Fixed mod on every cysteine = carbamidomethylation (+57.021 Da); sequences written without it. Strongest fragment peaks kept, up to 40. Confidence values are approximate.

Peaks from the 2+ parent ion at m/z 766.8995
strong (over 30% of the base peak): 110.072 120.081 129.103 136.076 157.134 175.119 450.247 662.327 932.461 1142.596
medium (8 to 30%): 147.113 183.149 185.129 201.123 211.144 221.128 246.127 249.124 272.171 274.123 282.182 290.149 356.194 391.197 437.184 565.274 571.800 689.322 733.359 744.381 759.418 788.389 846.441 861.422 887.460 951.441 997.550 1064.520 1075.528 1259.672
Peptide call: CLYVTLLAESHAR, 0.90
Modifications: only the fixed ones
Chemical formula: C67H109N19O20S
Monoisotopic mass: 1531.7817 Da
Precursor mass error: +1.8 ppm
Explained intensity: 23%
Cleavages seen: 4 of 12
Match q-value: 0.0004
Organism: Myxococcus xanthus
Fragment matches: 110.072 [Imm-H], 175.119 [y1+], 136.076 [Imm-Y], 274.123 [b2+], 246.127 [a2+], 997.550 [y9+], 437.184 [b3+], 1259.672 [y11+]

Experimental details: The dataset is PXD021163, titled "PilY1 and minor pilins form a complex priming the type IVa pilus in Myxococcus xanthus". Biological source: Myxococcus xanthus DK 1622. The proteins had been digested by trypsin. Which instrument? Q Exactive.